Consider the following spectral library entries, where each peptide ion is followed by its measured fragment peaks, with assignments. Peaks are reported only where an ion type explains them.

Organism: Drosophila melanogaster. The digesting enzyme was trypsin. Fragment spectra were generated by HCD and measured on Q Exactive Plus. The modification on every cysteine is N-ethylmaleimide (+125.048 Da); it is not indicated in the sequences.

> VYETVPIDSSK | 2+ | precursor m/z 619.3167
86.10=35 "immonium L/I"
102.06=13 "immonium E"
129.10=27 "y1-H2O"
130.09=6 "y1-NH3"
136.08=56 "immonium Y"
147.11=15 "y1"
201.12=7 "int TV"
235.14=92 "a2"
263.14=40 "b2"
265.12=5 "int YE-CO"
293.11=12 "int YE"
321.18=8 "y3"
323.67=9 "y6²⁺"
326.17=7 "int PID"
376.15=9 "int YET-H2O"
392.18=7 "b3"
394.16=5 "int YET"
413.20=5 "int PIDS"
436.20=8 "y4"
475.22=17 "b4-H2O"
493.23=8 "b4"
560.78=4 "y10-H2O²⁺"
628.33=6 "y6-H2O"
646.34=100 "y6"
745.41=13 "y7"
846.46=31 "y8"
957.49=14 "y9-H2O"
975.50=50 "y9"
1138.56=6 "y10"
Match probability: 99%

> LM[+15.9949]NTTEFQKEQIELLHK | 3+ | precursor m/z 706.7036
147.11=12 "y1"
197.13=18 "b2-CH4SO"
216.10=6 "int NT"
231.10=4 "int TE"
251.15=5 "int LH"
261.13=27 "b2"
262.09=7 "int M[+15.9949]N"
266.16=15 "y2-H2O"
276.13=5 "int FQ"
284.17=28 "y2"
311.17=5 "b3-CH4SO"
375.17=10 "b3"
397.26=8 "y3"
476.22=6 "b4"
510.34=9 "y4"
569.34=10 "y9²⁺"
624.86=5 "y10-NH3²⁺"
639.38=14 "y5"
669.01=10 "y16³⁺"
685.37=17 "precursor-CH4SO³⁺"
700.70=6 "precursor-H2O³⁺"
701.03=12 "precursor-NH3³⁺"
752.47=13 "y6"
771.42=12 "y12²⁺"
813.44=6 "y13-NH3²⁺"
821.94=28 "y13²⁺"
863.47=6 "y14-H2O²⁺"
872.47=21 "y14²⁺"
880.52=11 "y7"
920.48=21 "y15-H2O²⁺"
920.98=30 "y15-NH3²⁺"
929.49=100 "y15²⁺"
971.01=9 "y16-CH4SO²⁺"
1003.01=19 "y16²⁺"
1009.57=19 "y8"
1137.66=10 "y9"
Match probability: 99%